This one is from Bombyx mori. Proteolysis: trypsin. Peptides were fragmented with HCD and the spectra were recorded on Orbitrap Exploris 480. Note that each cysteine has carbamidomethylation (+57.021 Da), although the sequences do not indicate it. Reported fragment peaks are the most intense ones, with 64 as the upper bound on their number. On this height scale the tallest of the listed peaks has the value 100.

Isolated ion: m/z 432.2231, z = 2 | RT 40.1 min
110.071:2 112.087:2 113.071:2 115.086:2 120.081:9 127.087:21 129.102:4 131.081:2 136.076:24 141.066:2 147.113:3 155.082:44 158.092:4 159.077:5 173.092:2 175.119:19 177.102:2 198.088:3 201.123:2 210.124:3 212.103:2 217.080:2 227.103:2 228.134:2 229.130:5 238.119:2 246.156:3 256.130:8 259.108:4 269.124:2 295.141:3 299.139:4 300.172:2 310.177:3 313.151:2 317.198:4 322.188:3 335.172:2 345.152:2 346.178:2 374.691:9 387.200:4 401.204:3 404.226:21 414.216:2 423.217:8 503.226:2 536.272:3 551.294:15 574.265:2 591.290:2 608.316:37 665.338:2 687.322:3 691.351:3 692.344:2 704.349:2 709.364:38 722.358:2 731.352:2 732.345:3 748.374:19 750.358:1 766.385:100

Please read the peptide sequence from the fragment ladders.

The precursor m/z of 432.2231 at charge 2+ translates to a neutral mass of 862.432 Da.

y series (read from the C-terminus; start 19.018, water plus a proton):
y1 175.119: +156.101 = R
y2 246.156: +71.037 = A
y3 317.198: +71.042 = A
y4 404.226: +87.028 = S
y5 551.294: +147.068 = F
y6 608.316: +57.022 = G
y7 709.364: +101.048 = T
y8 766.385: +57.021 = G
Last y -> MH+ (whole peptide): 97.05 = P

The b ions, taken from the N-terminus, build up from a proton (1.007):
b2 155.082: +154.075 = possibly G + P
b3 256.130: +101.048 = T
b4 313.151: +57.021 = G

The peptide comes out as PGTGFSAAR, calculated mass 862.430 Da.

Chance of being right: 0.99
Identified fragments: y(8) = 766.385 | b(2) = 155.082 | y(7) = 709.364 | y(6) = 608.316 | y(4) = 404.226 | a(2) = 127.087 | y(1) = 175.119 | y(8)-H2O = 748.374 | y(5) = 551.294 | y(8)-H2O++ = 374.691 | imm F = 120.081 | prec-H2O++ = 423.217 | b(3) = 256.130 | int(GT) = 159.077 | y(2)-NH3 = 229.130 | y(3) = 317.198 | y(1)-NH3 = 158.092 | y(4)-NH3 = 387.200 | y(7)-H2O = 691.351 | y(2) = 246.156 | b(4)-H2O = 295.141 | b(4) = 313.151 | imm R-NH3 = 112.087 | a(3) = 228.134 | int(GT-H2O) = 141.066 | y(7)-H2O++ = 346.178 | y(6)-NH3 = 591.290 | int(GT-CO) = 131.081 | b(3)-H2O = 238.119